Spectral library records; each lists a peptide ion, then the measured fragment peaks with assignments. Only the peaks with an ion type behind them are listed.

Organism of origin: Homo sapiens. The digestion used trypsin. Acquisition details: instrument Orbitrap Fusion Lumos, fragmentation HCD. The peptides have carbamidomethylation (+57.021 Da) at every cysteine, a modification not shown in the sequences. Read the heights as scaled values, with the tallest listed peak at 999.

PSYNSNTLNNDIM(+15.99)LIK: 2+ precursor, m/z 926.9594
157.097 <245> <a2>
167.081 <219> <b2-H2O>
185.092 <524> <b2>
260.197 <445> <y2>
261.128 <153> <int. IM(+15.99)>
330.146 <380> <b3-H2O>
348.156 <340> <b3>
365.147 <150> <int. SYN>
373.282 <350> <y3>
417.177 <140> <int. NSNT>
434.205 <173> <a4>
456.320 <231> <y4-CH4SO>
462.199 <520> <b4>
520.318 <431> <y4>
531.220 <168> <b5-H2O>
532.207 <148> <b5-NH3>
549.232 <305> <b5>
569.403 <205> <y5-CH4SO>
633.402 <449> <y5>
646.252 <178> <b6-NH3>
663.275 <237> <b6>
746.314 <185> <b7-H2O>
748.430 <160> <y6>
764.324 <160> <b7>
859.393 <141> <b8-H2O>
862.474 <357> <y7>
877.411 <159> <b8>
894.962 <775> <p-CH4SO^2+>
895.465 <999> <p-CH4SO^2+ M+1>
912.518 <403> <y8-CH4SO>
918.454 <614> <p-NH3^2+>
976.516 <888> <y8>
1025.605 <328> <y9-CH4SO>
1089.601 <591> <y9>
1126.650 <283> <y10-CH4SO>
1190.650 <513> <y10>
1220.521 <404> <b11>
1240.691 <218> <y11-CH4SO>
1304.693 <466> <y11>
1327.730 <221> <y12-CH4SO>
1391.726 <463> <y12>
1392.725 <497> <y12 M+1>
1441.771 <216> <y13-CH4SO>
1463.622 <146> <b13-NH3>
1480.642 <154> <b13>
1488.752 <137> <y13-NH3>
1505.766 <394> <y13>
1506.771 <398> <y13 M+1>
Posterior probability: 99%